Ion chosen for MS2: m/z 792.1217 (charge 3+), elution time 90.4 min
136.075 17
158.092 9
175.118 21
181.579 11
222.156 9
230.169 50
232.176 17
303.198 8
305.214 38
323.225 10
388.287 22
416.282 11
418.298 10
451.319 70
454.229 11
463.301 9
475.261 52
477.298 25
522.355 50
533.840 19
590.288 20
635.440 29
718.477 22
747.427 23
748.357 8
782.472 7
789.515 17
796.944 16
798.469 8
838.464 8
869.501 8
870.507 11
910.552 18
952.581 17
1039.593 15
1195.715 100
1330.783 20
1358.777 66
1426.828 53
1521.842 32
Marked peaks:
m/z 451.319: y1 +K[TMTpro]
m/z 522.355: y2 +A
m/z 635.440: y3 +L
m/z 782.472: y4 +M[Oxidation]
m/z 477.298: b3++ +[TMTpro]-K[TMTpro]SE
m/z 533.840: b4++ +I
m/z 1195.715: b5 +E
m/z 1358.777: b6 +Y
m/z 1521.842: b7 +Y
m/z 796.944: b8++ +A
m/z 718.477: y4-CH4SO
m/z 789.515: y5-CH4SO
m/z 952.581: y6-CH4SO
m/z 1330.783: a6
m/z 136.075: immonium Y
m/z 305.214: whole tag
Match: [TMTpro]-K[TMTpro]SEIEYYAM[Oxidation]LAK[TMTpro]
Assignment confidence: 0.99
Alternative assignments: none found
Elemental formula: C90[13C]21H179N17[15N]6O30S; Calculated monoisotopic mass: 2373.3436 Da; Error: -0.1 ppm; Matched intensity: 56%; Backbone bonds with an ion: 9 of 11; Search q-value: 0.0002; Order not shown by the fragments: K1-E3

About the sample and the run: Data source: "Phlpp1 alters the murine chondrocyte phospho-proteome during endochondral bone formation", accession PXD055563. The sample was prepared from Mus musculus. Sample details: material: chondrocytes; extract: total protein (unenriched); fraction: 11. Proteolysis: trypsin. Measured on Orbitrap Fusion Lumos.